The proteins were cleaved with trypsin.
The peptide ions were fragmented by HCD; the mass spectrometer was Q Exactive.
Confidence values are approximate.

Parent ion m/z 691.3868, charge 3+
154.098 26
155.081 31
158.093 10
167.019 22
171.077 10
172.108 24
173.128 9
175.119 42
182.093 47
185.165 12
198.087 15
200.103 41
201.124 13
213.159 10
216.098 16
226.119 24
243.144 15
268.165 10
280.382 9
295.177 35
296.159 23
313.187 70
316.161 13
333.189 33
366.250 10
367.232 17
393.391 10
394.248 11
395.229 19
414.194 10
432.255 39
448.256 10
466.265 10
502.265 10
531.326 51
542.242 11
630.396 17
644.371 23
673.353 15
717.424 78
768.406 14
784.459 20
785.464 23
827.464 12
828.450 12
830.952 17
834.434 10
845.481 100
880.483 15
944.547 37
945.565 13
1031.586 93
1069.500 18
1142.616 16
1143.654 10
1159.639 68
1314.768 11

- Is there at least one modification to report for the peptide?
  No modifications to list.

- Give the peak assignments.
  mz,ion
175.119,y1 +R
333.189,y3 +SA
432.255,y4 +V
531.326,y5 +V
630.396,y6 +V
717.424,y7 +S
845.481,y8 +Q
944.547,y9 +V
1031.586,y10 +S
1159.639,y11 +Q
644.371,y12^2+ +K
830.952,y16^2+
880.483,y17^2+ +V
200.103,b2 +QA
313.187,b3 +L
158.093,y1-NH3
316.161,y3-NH3
827.464,y8-H2O
828.450,y8-NH3
1142.616,y11-NH3
182.093,b2-H2O
295.177,b3-H2O
296.159,b3-NH3
394.248,b4-H2O
395.229,b4-NH3
466.265,b5-NH3
448.256,b9-H2O^2+
172.108,a2
185.165,int LV-CO
198.087,int TN-H2O
213.159,int LV
216.098,int TN
243.144,int NK

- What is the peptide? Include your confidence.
  1. QALVASTNKQSVQSVVVSAR 0.99

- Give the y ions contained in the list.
  y1, y3, y4, y5, y6, y7, y8, y9, y10, y11, y12, y16 and y17.

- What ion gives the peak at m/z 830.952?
  The peak at m/z 830.952 is y16^2+: the last 16 residues (ASTNKQSVQSVVVSAR), charge 2+.

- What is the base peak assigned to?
  It is y8 at m/z 845.481: the last 8 residues (QSVVVSAR), charge 1+.

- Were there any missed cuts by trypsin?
  1 found, after K9.